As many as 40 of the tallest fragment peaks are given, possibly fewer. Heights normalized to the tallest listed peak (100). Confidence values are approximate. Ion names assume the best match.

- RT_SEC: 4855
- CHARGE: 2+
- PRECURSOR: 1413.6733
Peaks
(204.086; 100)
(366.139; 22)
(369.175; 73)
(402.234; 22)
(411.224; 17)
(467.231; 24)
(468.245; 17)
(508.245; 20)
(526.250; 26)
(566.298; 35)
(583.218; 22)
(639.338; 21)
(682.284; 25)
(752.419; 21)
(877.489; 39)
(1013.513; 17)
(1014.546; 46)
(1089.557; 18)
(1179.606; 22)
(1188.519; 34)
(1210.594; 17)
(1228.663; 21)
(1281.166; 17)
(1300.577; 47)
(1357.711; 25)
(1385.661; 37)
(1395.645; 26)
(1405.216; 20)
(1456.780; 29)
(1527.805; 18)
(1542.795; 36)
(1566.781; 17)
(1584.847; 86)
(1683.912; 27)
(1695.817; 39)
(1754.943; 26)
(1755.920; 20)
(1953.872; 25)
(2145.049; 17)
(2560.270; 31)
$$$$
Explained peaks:
* 877.489 = y8
* 1014.546 = y9 +H
* 1228.663 = y11 +TI
* 1357.711 = y12 +E
* 1456.780 = y13 +V
* 1527.805 = y14 +A
* 1584.847 = y15 +G
* 1683.912 = y16 +V
* 1754.943 = y17 +A
* 2145.049 = y20 +C(+57.02)TE
* 583.218 = b6
* 682.284 = b7 +V
* 369.175 = PGVD internal
* 468.245 = PGVDV internal
Leading candidate: C(+39.99)APGVDVC(+57.02)TEAVGAVETIHGQFSLAVR [0.35]

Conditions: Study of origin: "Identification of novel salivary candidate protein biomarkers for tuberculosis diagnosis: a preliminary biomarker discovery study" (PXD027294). The sample analysed here came from Homo sapiens. Saliva from people presenting with symptoms suggestive of tuberculosis was profiled by label-free shotgun proteomics to find candidate diagnostic protein biomarkers. Eleven confirmed TB cases were age-matched with eleven patients with other respiratory diseases, and pooled TB and non-TB samples were also run. Conditions of this sample: material: saliva. Enzyme used for proteolysis: trypsin. Instrument: Q Exactive (fragmentation by HCD).